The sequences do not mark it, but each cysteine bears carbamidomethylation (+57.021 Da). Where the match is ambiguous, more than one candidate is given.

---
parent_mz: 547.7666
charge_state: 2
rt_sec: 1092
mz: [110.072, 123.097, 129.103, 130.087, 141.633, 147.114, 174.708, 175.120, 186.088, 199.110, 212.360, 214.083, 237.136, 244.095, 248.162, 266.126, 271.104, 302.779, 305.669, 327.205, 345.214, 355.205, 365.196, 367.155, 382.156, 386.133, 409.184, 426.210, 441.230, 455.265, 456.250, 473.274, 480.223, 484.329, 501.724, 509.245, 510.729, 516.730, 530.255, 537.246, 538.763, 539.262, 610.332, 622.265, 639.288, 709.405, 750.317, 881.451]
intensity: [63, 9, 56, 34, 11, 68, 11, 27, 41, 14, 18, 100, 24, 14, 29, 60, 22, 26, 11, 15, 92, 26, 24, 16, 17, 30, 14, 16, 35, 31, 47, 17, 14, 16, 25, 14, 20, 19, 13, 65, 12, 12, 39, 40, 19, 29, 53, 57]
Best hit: (fo)-GGAGDVHQPTK [0.90]
Mods: formylation on the N-terminus | Chemical formula: C45H71N15O17 | Matched intensity: 78% | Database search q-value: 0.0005 | Residues whose order the peaks leave open: G1-A3
What each peak is: y(1) (147.114), y(2) (248.162), y(3) (345.214), y(4) (473.274), y(5) (610.332), y(5)(2+) (305.669), y(6) (709.405), y(6)(2+) (355.205), y(8) (881.451), y(8)(2+) (441.230), b(3) (214.083), b(4) (271.104), b(5) (386.133), b(7) (622.265), b(8) (750.317), y(1)-H2O (129.103), y(1)-NH3 (130.087), y(3)-H2O (327.205), y(4)-H2O (455.265), y(4)-NH3 (456.250), b(8)-NH3(2+) (367.155), a(3) (186.088), precursor-H2O(2+) (538.763), internal PT (199.110), internal VH (237.136), internal AGD (244.095), internal HQ (266.126), internal VHQ (365.196), internal GDVH (409.184), internal DVHQ (480.223), immonium H (110.072), precursor-H2O(2+) 13C (539.262)

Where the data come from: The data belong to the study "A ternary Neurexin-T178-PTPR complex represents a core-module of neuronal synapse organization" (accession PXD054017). The study's record names Mus musculus and Rattus norvegicus. The sample was digested using trypsin. Ion dissociation was performed by HCD.